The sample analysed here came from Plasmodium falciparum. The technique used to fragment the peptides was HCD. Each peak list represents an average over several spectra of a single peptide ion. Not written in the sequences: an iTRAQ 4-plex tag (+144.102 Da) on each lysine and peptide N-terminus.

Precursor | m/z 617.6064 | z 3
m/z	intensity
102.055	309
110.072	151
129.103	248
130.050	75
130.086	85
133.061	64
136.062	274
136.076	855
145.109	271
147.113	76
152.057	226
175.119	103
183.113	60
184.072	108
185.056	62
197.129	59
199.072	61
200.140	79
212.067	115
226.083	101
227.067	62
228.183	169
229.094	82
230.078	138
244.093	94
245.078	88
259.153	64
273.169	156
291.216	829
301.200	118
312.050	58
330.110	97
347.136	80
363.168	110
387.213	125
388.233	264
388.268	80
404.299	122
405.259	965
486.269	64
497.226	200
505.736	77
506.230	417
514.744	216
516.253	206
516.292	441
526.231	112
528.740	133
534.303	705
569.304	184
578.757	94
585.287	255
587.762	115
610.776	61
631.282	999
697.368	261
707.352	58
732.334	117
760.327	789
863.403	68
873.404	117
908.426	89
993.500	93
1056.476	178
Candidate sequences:
* QNEDEIS[Phospho]NYENK (high)
Formula: C68[13C]6H116N19[15N]2O32P | Residues the ladder does not order: S7-N8
Annotated peaks:
* 102.055 = immonium E
* 136.076 = immonium Y
* 145.109 = whole tag
* 226.083 = internal NE-H2O
* 227.067 = internal ED-H2O
* 244.093 = internal NE
* 245.078 = internal ED
* 273.169 = b1
* 291.216 = y1
* 387.213 = b2
* 388.233 = y2-NH3
* 405.259 = y2
* 516.253 = b3
* 516.292 = y3-H2O
* 534.303 = y3
* 610.776 = y8^2
* 631.282 = b4
* 697.368 = y4
* 732.334 = a5
* 760.327 = b5
* 873.404 = b6
* 1056.476 = b8-H3PO4